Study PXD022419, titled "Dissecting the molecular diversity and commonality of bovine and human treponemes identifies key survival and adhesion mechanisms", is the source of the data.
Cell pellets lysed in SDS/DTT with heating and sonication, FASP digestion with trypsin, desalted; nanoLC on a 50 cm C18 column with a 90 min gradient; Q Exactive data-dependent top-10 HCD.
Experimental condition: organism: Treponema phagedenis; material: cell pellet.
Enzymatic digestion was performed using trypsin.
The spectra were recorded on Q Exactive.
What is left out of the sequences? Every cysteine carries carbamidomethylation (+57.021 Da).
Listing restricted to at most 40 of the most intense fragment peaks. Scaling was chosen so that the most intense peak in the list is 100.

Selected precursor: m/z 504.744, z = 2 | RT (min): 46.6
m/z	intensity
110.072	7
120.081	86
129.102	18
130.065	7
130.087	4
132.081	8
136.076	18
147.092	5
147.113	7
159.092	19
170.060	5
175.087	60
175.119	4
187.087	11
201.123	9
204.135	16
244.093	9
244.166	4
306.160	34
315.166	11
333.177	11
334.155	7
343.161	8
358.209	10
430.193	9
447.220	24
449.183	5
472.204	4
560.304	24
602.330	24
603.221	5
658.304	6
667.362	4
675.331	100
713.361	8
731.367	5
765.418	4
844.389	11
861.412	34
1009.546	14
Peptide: FWDINEGK
Estimated confidence: 99%
Alternatives: none found
Modifications: none
Share of listed intensity explained: 68%
Source protein: ABC transporter ATP-binding protein (FUT82_14275, A0A0B7GXR8)
Observed mass: 1007.473 Da
Order not fixed by the main ion series: none
Interpreted peaks:
- y_1, 147.113
- y_2, 204.135
- y_3, 333.177
- y_4, 447.220
- y_5, 560.304
- y_6, 675.331
- y_7, 861.412
- b_2, 334.155
- b_3, 449.183
- y_1-H2O, 129.102
- y_1-NH3, 130.087
- y_3-H2O, 315.166
- y_4-NH3, 430.193
- y_7-NH3, 844.389
- b_5-H2O, 658.304
- a_2, 306.160
- int NE, 244.093
- int DIN, 343.161
- int DINE, 472.204
- F immonium, 120.081
- W immonium, 159.092